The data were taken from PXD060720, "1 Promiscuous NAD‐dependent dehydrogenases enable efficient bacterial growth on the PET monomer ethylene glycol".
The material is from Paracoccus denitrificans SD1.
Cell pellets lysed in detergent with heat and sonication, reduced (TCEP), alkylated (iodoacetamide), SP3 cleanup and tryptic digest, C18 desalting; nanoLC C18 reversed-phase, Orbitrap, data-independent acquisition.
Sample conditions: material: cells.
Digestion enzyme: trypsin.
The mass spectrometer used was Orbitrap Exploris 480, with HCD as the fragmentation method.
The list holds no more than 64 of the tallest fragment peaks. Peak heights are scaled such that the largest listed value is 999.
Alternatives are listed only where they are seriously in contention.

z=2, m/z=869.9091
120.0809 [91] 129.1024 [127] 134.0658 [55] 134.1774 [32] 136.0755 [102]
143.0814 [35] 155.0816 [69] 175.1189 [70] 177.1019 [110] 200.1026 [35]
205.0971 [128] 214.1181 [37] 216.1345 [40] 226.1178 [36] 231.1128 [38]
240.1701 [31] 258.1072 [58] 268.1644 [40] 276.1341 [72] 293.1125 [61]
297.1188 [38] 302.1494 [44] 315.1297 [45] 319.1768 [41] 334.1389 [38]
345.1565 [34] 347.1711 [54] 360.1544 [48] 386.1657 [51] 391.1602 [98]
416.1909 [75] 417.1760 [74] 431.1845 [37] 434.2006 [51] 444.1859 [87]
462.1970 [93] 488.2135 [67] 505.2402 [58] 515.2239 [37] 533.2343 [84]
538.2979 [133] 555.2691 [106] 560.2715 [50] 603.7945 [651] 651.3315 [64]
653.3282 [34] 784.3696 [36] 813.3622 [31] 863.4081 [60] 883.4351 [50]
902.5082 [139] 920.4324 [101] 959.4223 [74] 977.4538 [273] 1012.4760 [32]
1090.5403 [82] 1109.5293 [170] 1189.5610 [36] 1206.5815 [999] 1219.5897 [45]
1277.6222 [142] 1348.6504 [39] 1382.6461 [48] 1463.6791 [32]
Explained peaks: 175.1189 [y1+], 538.2979 [y4+], 653.3282 [y5+], 784.3696 [y6+], 883.4351 [y7+], 1012.4760 [y8+], 1109.5293 [y9+], 555.2691 [y9++], 1206.5815 [y10+], 603.7945 [y10++], 1277.6222 [y11+], 1348.6504 [y12+], 1463.6791 [y13+], 205.0971 [b2+], 276.1341 [b3+], 391.1602 [b4+], 462.1970 [b5+], 533.2343 [b6+], 1189.5610 [y10-NH3+], 444.1859 [b5-H2O+], 515.2239 [b6-H2O+], 177.1019 [a2+], 434.2006 [a5+], 505.2402 [a6+], 258.1072 [internal ADA], 334.1389 [internal FAD], 120.0809 [F immonium], 136.0755 [Y immonium]
Best candidate: GFADAAPPEVMDYLSR
ID confidence: very strong, 99%
Close rivals: nothing close
Mods: none
Elemental formula: C77H115N19O25S
Share of listed intensity explained: 62%
Cleavages seen: 12 of 15
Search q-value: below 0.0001
Protein's organism: Paracoccus denitrificans
Stretches of unproven order: G1-F2, Y13-S15
Further peaks fit a co-eluting peptide: AAAMGAEGTAQPGIYELGGPDMLTMR, charge 3, m/z 870.08; its peaks: 143.0814 [b2+], 214.1181 [b3+], 345.1565 [b4+], 651.3315 [y5+], 863.4081 [y7+], 920.4324 [y8+], 959.4223 [b11+], 977.4538 [y9+], 1090.5403 [y10+], 1382.6461 [y12+]